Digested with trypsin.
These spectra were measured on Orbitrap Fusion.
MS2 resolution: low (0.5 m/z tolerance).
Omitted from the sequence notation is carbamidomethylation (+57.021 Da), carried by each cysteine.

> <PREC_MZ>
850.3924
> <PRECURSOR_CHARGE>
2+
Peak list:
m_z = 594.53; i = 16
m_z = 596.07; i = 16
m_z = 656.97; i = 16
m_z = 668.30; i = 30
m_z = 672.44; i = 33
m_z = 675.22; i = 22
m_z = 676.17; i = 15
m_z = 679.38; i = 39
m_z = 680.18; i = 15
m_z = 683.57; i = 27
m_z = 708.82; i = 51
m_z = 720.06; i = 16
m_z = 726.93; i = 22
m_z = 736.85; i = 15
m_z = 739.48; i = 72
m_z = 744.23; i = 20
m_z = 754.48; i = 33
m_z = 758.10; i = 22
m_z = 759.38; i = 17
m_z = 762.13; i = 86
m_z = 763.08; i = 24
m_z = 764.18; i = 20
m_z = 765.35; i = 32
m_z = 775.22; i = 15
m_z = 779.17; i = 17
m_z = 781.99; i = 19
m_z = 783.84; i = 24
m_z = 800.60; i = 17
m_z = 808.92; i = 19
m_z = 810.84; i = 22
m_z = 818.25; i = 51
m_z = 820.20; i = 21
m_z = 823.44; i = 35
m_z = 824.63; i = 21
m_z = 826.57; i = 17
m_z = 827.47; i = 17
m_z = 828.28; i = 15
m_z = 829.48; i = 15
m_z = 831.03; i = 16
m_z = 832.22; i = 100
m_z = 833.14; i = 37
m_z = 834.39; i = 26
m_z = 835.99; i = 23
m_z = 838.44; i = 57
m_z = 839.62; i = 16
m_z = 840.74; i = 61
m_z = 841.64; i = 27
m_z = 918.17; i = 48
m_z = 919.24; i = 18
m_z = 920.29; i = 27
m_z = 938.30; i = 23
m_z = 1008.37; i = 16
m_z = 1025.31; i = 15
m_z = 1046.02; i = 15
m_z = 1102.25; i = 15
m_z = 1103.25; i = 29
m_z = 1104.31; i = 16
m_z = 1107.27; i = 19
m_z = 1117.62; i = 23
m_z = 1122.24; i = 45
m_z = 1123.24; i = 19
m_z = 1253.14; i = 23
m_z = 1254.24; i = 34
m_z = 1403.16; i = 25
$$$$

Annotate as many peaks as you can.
[(675.22, "y7"), (708.82, "y14^2"), (762.13, "y8"), (763.08, "y8 iso1"), (765.35, "y15^2"), (781.99, "b7"), (918.17, "y10"), (919.24, "y10 iso1"), (920.29, "b9-18"), (938.30, "b9"), (1025.31, "b10"), (1122.24, "y12"), (1123.24, "y12 iso1")]

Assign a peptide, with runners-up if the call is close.
GLLYMGM[+15.9949]GVSGGEEGAR (prob. 90%) / GLLYM[+15.9949]GMGVSGGEEGAR (prob. 5%)
Localization is not certain.

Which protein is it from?
6-phosphogluconate dehydrogenase, decarboxylating (KP509_25G061600, A0A8T2RTT1), residues 125 to 141 (other genes whose proteins hold it: 1).

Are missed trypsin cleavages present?
No.

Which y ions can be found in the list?
y7, y8, y10, y12, y14 and y15.

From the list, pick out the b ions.
b7, b9 and b10.